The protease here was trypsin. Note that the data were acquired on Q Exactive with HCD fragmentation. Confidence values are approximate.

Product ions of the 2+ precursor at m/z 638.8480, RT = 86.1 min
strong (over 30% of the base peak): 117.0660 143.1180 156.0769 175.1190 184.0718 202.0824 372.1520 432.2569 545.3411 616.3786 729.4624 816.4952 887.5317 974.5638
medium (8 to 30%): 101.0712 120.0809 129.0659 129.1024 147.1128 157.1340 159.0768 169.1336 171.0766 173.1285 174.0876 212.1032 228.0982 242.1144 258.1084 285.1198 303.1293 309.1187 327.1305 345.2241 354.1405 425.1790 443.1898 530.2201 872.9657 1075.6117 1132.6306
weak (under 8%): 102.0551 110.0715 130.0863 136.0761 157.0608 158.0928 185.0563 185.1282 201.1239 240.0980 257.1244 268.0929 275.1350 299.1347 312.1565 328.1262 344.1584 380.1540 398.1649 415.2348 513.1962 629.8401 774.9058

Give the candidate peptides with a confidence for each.
(+57.02)-SGTSASLAISGLR (90%)

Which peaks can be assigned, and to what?
a1 at 117.0660, internal LA-CO at 157.1340, y1-NH3 at 158.0928, internal GT at 159.0768, internal SL-CO at 173.1285, a2 at 174.0876, y1 at 175.1190, b2-H2O at 184.0718, internal LA at 185.1282, internal SL at 201.1239, b2 at 202.0824, a3 at 275.1350, b3-H2O at 285.1198, b3 at 303.1293, y3 at 345.2241, b4-H2O at 372.1520, y4-NH3 at 415.2348, y4 at 432.2569, b5-H2O at 443.1898, b6-H2O at 530.2201, y5 at 545.3411, y6 at 616.3786, p-H2O^2 at 629.8401, y7 at 729.4624, y8 at 816.4952, y9 at 887.5317, y10 at 974.5638, y11 at 1075.6117, y12 at 1132.6306

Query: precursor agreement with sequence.
Error +2.5 ppm vs. calculated m/z 638.8464.

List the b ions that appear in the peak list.
b2 and b3.

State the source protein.
Immunoglobulin lambda variable 1-47 (IGLV1-47, P01700), residues 87 to 99.